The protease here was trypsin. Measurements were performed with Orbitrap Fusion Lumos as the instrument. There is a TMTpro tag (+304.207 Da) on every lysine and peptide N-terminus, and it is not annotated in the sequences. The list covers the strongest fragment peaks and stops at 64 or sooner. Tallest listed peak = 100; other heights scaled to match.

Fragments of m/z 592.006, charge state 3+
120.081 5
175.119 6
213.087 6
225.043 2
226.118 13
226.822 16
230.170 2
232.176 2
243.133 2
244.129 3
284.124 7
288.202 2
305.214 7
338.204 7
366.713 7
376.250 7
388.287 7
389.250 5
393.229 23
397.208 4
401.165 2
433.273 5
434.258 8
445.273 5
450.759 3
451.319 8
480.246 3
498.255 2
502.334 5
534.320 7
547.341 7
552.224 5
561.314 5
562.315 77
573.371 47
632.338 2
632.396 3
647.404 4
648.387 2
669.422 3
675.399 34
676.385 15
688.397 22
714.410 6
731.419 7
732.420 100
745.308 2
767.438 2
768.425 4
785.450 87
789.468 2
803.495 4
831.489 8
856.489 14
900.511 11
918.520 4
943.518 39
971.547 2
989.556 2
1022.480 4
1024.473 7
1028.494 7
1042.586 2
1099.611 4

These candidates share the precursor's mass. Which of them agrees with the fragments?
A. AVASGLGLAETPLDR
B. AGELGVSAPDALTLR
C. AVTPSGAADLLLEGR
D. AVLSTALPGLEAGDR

B

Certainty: very high, 99%
Ions assigned:
* 175.119 = y_1
* 213.087 = internal PD
* 226.118 = internal GVS-H2O
* 243.133 = internal EL
* 244.129 = internal GVS
* 284.124 = internal APD
* 288.202 = y_2
* 305.214 = cleaved tag
* 376.250 = b_1
* 389.250 = y_3
* 393.229 = y_7++
* 397.208 = internal PDAL
* 433.273 = b_2
* 498.255 = internal PDALT
* 502.334 = y_4
* 534.320 = a_3
* 562.315 = b_3
* 573.371 = y_5
* 647.404 = a_4
* 675.399 = b_4
* 688.397 = y_6
* 714.410 = b_5-H2O
* 732.420 = b_5
* 767.438 = y_7-H2O
* 768.425 = y_7-NH3
* 785.450 = y_7
* 803.495 = a_6
* 831.489 = b_6
* 856.489 = y_8
* 900.511 = b_7-H2O
* 918.520 = b_7
* 943.518 = y_9
* 971.547 = b_8-H2O
* 989.556 = b_8
* 1042.586 = y_10
* 1099.611 = y_11